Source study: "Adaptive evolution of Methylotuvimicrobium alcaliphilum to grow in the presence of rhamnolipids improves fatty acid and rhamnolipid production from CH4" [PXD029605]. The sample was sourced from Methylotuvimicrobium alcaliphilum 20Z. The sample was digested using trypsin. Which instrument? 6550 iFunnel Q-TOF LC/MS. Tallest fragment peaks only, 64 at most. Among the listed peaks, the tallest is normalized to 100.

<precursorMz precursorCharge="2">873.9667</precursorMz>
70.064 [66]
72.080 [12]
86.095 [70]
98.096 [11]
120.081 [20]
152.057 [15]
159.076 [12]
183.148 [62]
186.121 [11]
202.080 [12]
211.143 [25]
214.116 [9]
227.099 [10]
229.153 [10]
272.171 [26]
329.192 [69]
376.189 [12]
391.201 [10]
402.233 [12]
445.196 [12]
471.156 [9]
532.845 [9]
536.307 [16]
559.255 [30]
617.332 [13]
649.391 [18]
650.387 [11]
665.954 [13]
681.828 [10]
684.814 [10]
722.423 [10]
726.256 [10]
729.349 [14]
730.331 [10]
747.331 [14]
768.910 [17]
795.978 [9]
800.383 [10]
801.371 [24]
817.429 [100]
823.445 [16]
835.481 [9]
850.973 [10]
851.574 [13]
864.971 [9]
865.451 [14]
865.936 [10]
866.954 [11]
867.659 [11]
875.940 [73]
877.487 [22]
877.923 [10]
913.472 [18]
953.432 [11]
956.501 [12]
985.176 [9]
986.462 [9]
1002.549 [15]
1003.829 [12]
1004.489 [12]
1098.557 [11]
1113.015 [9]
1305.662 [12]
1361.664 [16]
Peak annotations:
- y3 +PGR, 329.192
- y7, 729.349
- y8 +A, 800.383
- y9 +L, 913.472
- y11 +NA, 1098.557
- y15++, 768.910
- y16++ +P, 817.429
- b2 +IP, 211.143
- b5 +PEV, 536.307
- b6 +L, 649.391
- a2, 183.148
- prec-H2O++, 864.971
- prec-NH3++, 865.451
- immonium P, 70.064
- immonium V, 72.080
- immonium L/I, 86.095
Leading candidate: IPPEVLNALAGIDDPGR (prob. 99%)
Modified residues: none
Calculated monoisotopic mass: 1745.9312 Da
Precursor mass error: -7.1 ppm
Backbone bonds with an ion: 8 of 16
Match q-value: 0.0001
Source protein: Lon protease (lon, G4T2I4)
Position in protein: 149-165
Protein's organism: Methylotuvimicrobium alcaliphilum
Precursor neutral mass: 1745.919 Da
Stretches of unproven order: P3-V5, N7-A8, G11-D14, P15-R17